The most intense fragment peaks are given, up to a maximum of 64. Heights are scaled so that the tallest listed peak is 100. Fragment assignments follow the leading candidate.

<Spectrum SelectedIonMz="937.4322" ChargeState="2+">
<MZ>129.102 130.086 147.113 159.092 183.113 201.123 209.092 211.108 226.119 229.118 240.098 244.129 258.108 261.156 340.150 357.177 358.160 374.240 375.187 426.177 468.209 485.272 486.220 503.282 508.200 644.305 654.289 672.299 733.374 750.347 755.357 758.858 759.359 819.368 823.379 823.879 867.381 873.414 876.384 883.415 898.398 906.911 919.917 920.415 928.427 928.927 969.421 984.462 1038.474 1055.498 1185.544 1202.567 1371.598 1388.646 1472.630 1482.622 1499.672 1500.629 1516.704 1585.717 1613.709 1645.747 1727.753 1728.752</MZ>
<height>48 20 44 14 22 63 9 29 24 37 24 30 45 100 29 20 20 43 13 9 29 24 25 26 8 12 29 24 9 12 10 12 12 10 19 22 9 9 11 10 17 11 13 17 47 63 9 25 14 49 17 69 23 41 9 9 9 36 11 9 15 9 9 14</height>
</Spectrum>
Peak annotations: 261.156 [y2+], 1202.567 [y10+], 201.123 [a2+], 928.927 [precursor-NH3++], 1055.498 [y9+], 129.102 [y1-H2O+], 928.427 [precursor-H2O++], 258.108 [internal EQ], 147.113 [y1+], 374.240 [y3+], 1388.646 [y11+], 229.118 [b2+], 1500.629 [b12+], 244.129 [y2-NH3+], 340.150 [b3-H2O+], 211.108 [b2-H2O+], 654.289 [b5-H2O+], 468.209 [b4-H2O+], 503.282 [y4+], 486.220 [b4+], 984.462 [y8+], 485.272 [y4-H2O+], 240.098 [internal EQ-H2O], 672.299 [b5+], 823.879 [y13++ isotope], 358.160 [b3+], 130.086 [y1-NH3+], 357.177 [internal VEQ], 823.379 [y13++], 1185.544 [y10-NH3+], 1613.709 [b13+], 1038.474 [y9-NH3+], 159.092 [Imm-W], 1728.752 [b14+ isotope], 759.359 [y12++ isotope], 644.305 [a5+], 758.858 [y12++], 750.347 [y12-NH3++], 1516.704 [y12+], 755.357 [y6+], 883.415 [y7+], 819.368 [b6+], 1482.622 [b12-H2O+], 1499.672 [y12-NH3+], 1727.753 [b14+], 1472.630 [a12+], 1585.717 [a13+], 1645.747 [y13+], 508.200 [internal E[Cation:Na]ELN]
Suggested sequence: EVEQWFATQTEELNK plus a sodium ion in place of a proton (+21.982 Da), site not determined, probable, 90%
Measured neutral mass: 1872.850 Da

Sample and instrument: The sample was taken from Homo sapiens. The sample: material: laser-microdissected glomeruli from FFPE kidney allograft biopsy. Digestion: trypsin. Data acquired on Orbitrap Fusion Lumos.